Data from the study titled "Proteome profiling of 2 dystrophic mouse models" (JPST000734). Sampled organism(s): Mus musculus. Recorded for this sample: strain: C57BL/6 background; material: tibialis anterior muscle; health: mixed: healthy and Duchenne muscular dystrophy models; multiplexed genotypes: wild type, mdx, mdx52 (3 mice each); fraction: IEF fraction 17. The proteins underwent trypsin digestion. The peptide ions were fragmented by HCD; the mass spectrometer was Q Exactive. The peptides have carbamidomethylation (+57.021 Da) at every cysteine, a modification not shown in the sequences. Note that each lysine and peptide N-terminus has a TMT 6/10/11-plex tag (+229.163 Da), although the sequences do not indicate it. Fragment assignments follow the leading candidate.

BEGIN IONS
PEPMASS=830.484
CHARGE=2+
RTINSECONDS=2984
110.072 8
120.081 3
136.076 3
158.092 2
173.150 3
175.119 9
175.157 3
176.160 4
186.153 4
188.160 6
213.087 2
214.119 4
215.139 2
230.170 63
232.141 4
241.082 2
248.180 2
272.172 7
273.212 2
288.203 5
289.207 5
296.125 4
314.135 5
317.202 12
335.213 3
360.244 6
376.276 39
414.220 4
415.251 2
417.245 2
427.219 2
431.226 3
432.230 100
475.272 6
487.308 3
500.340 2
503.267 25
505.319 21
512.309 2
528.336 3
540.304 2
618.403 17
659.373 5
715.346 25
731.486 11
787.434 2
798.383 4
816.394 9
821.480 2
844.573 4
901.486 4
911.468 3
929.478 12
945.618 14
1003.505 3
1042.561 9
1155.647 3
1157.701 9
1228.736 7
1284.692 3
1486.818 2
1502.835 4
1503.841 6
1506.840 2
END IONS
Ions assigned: int(PD) at 213.087; int(TL) at 215.139; intact tag at 230.170; a1 at 289.207; int(PDT-18) at 296.125; int(PDT) at 314.135; b1 at 317.202; y1 at 376.276; b2-18 at 414.220; int(PDTL) at 427.219; b2 at 432.230; a3 at 475.272; y2-18 at 487.308; b3 at 503.267; y2 at 505.319; int(PDTLL) at 540.304; y3 at 618.403; b5 at 715.346; y4 at 731.486; b6-18 at 798.383; b6 at 816.394; parent-18^2+ at 821.480; y5 at 844.573; a7 at 901.486; b7-18 at 911.468; b7 at 929.478; y6 at 945.618; b8 at 1042.561; b9 at 1155.647; y8 at 1157.701; y9 at 1228.736; b10 at 1284.692
Suggested sequence: SDAPDTLLLEK [near certain]
Elemental formula: C68[13C]8H128N14[15N]2O24
Calculated monoisotopic mass: 1658.9496 Da
Explained intensity: 78%
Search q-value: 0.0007
Protein: Geranylgeranyl transferase type-2 subunit beta (Rabggtb, P53612)
Organism: Mus musculus
Stretches of unproven order: P4-D5
Probably co-isolated: ANLM[Oxidation]QAEIEELR, 2+, precursor 831.44. Ions: y1 at 175.119; y2 at 288.203; b2 at 415.251; y3 at 417.245; b3 at 528.336; y5 at 659.373; b7 at 1003.505